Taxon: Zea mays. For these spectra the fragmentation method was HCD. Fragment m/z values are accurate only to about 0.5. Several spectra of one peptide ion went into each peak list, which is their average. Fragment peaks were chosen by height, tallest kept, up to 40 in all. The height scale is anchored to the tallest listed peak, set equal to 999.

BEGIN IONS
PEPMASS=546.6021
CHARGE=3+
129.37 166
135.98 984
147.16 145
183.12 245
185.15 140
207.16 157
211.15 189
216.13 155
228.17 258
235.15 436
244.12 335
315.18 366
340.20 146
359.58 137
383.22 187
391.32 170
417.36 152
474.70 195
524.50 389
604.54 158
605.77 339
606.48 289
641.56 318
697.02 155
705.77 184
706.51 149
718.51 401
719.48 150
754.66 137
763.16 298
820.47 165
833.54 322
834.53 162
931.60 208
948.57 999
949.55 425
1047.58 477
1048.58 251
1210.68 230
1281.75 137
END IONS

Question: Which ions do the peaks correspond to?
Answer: y1 = 147.16; y3 = 391.32; y5 = 604.54; y6 = 718.51; y7 = 833.54; y7^2 = 417.36; y8 = 948.57; y8^2 = 474.70; y9 = 1047.58; y9^2 = 524.50; y10 = 1210.68; y10^2 = 605.77; y11 = 1281.75; y11^2 = 641.56; y12^2 = 705.77; y13^2 = 763.16; b2 = 228.17; y12-H2O^2 = 697.02; b2-NH3 = 211.15; b3-NH3 = 340.20; Y immonium = 135.98; y6+i = 719.48; y7+i = 834.53; y8+i = 949.55; y9+i = 1048.58

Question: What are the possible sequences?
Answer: INEAYVDDNGRPFK (99%)